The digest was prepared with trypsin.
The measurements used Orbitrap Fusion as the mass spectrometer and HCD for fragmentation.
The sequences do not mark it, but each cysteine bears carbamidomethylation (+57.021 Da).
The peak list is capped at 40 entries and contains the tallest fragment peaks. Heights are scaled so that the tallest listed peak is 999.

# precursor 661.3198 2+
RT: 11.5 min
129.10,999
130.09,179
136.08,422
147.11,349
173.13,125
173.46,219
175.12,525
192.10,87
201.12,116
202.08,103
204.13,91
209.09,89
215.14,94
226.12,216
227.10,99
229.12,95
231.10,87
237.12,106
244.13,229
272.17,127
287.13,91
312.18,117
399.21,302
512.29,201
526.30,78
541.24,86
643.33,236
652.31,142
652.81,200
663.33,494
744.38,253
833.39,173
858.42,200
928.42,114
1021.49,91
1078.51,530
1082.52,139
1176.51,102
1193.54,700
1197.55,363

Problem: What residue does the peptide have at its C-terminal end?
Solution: R, arginine.

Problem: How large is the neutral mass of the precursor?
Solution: First m/z − 1.00728, then × 2: 1320.625 Da.

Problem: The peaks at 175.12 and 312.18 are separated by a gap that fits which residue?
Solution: The gap equals 137.06 and corresponds to histidine (H), which has a residue mass of 137.06.

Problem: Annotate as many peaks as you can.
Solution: 1193.54 y10 | 1078.51 y9 | 175.12 y1 | 136.08 Y immonium | 399.21 y3 | 744.38 y6 | 643.33 y5 | 244.13 b2 | 226.12 b2-H2O | 512.29 y4 | 858.42 y7 | 652.81 precursor-NH3++ | 652.31 precursor-H2O++ | 173.13 internal-IS-CO | 312.18 y2 | 201.12 internal-IS | 1176.51 y10-NH3 | 227.10 b2-NH3 | 1021.49 y8

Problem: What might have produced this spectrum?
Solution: KN(+0.98)GYNTMISHR (confidence 99%)

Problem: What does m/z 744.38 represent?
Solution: It is y6 at m/z 744.38: the last 6 residues (TMISHR), charge 1+.

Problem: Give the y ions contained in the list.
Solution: y1, y2, y3, y4, y5, y6, y7, y8, y9 and y10.

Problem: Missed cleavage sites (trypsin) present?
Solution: Missed cleavages: 1; C-terminal to K1.

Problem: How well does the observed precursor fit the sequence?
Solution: The calculated m/z equals 661.3195; accordingly, the error equals +0.4 ppm.